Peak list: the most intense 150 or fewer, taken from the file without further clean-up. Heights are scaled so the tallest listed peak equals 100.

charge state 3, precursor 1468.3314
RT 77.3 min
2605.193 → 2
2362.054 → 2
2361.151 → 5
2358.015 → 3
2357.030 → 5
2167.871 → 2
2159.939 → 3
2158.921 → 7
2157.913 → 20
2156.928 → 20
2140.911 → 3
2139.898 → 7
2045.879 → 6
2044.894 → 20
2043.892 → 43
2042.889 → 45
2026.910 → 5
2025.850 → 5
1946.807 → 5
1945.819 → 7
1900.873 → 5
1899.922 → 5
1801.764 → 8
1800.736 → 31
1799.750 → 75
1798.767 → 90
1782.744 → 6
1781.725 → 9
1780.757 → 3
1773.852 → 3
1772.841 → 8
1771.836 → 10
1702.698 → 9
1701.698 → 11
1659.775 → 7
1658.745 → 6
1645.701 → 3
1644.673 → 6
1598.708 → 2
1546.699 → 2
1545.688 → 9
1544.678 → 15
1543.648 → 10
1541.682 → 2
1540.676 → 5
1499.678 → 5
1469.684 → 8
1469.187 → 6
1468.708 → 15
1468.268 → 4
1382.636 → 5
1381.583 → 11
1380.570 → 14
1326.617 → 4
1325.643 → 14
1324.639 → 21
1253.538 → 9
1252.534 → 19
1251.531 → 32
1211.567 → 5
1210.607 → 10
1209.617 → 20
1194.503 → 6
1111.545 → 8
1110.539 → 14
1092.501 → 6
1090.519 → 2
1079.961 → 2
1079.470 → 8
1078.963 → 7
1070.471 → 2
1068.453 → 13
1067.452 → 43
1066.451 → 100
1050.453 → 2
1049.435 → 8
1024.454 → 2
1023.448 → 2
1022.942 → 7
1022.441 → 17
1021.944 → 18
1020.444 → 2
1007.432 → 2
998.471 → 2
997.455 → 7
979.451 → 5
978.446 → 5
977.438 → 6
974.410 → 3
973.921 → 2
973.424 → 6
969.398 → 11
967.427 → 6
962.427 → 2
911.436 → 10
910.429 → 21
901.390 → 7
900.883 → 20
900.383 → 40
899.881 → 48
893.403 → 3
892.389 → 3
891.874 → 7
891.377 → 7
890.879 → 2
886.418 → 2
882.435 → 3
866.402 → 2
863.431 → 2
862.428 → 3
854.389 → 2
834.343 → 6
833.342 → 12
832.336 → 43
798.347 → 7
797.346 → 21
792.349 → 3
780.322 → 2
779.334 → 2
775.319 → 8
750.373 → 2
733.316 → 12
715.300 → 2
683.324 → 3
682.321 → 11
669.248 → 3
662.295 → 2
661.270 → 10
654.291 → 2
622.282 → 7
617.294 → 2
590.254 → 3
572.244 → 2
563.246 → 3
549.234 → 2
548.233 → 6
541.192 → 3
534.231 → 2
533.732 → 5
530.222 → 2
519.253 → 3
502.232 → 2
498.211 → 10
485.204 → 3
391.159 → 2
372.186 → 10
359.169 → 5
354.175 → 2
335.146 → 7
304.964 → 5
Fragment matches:
| m/z | ion |
|---|---|
| 1066.451 | y8 |
| 1798.767 | y15 |
| 899.881 | y15^2 |
| 2042.889 | y17 |
| 832.336 | y6 |
| 1067.452 | y8 isotope |
| 2043.892 | y17 isotope |
| 900.383 | y15^2 isotope |
| 1251.531 | y10 |
| 797.346 | b6 |
| 910.429 | b7 |
| 1324.639 | b11 |
| 900.883 | y15^2 2nd isotope |
| 2044.894 | y17 2nd isotope |
| 2156.928 | y18 |
| 1209.617 | b10 |
| 1252.534 | y10 isotope |
| 1021.944 | y17^2 |
| 1022.441 | y17^2 isotope |
| 1380.570 | y11 |
| 1325.643 | b11 isotope |
| 1110.539 | b9 |
| 1068.453 | y8 2nd isotope |
| 833.342 | y6 isotope |
| 1701.698 | y14 |
| 1381.583 | y11 isotope |
| 682.321 | b5 |
| 969.398 | y7 |
| 911.436 | b7 isotope |
| 1543.648 | y12 |
| 372.186 | b3 |
| 661.270 | y4 |
| 1771.836 | b15 |
| 498.211 | y3 |
| 1781.725 | y15-NH3 |
| 1702.698 | y14 isotope |
| 1253.538 | y10 2nd isotope |
| 775.319 | y5 |
| 1772.841 | b15 isotope |
| 1049.435 | y8-NH3 |
| 1079.470 | y18^2 isotope |
| 1111.545 | b9 isotope |
| 1945.819 | y16 |
| 335.146 | y2 |
| 891.377 | y15-NH3^2 |
| 1078.963 | y18^2 |
| 798.347 | b6 isotope |
| 1022.942 | y17^2 2nd isotope |
| 997.455 | b8 |
| 2139.898 | y18-NH3 |
| 901.390 | y15^2 3rd isotope |
| 891.874 | y15-NH3^2 isotope |
| 1782.744 | y15-NH3 isotope |
| 1644.673 | y13 |
| 834.343 | y6 2nd isotope |
| 1658.745 | b14 |
| 548.233 | int. PGTYE |
| 973.424 | y16^2 |
| 1194.503 | y9 |
| 2357.030 | y20 |
| 359.169 | int. NPF |
| 2025.850 | y17-NH3 |
| 1946.807 | y16 isotope |
| 533.732 | y8^2 |
| 2361.151 | b20 |
| 1899.922 | b16 |
| 1773.852 | b15 2nd isotope |
| 683.324 | b5 isotope |
| 882.435 | a7 |
| 519.253 | b4 |
| 2140.911 | y18-NH3 isotope |
| 541.192 | int. DFYD |
| 2358.015 | y20 isotope |
| 485.204 | y7^2 |
| 893.403 | b7-NH3 |
| 1780.757 | y15-H2O |
| 391.159 | int. QDF |
| 886.418 | b15^2 |
| 780.322 | b6-NH3 |
| 890.879 | y15-H2O^2 |
| 549.234 | int. PGTYE isotope |
| 2605.193 | b22 |
| 354.175 | b3-H2O |
| 534.231 | y8^2 isotope |
| 1023.448 | y17^2 3rd isotope |
| 779.334 | b6-H2O |
| 502.232 | b4-NH3 |
| 973.921 | y16^2 isotope |
| 1070.471 | y18-NH3^2 |
Proposed peptide: KQDFYDISLVDGYNIQM(ox)SINPFPGTYEGQPHGNYYC(cam)R
P(correct): 99%
Error: -0.3 ppm | Matched intensity: 74% | Bond coverage: 30 of 36 | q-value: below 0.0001

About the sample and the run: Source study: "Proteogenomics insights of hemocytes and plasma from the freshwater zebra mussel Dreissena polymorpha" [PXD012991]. Sample: Dreissena polymorpha. Digestion of the proteins employed trypsin. Acquired on Q Exactive.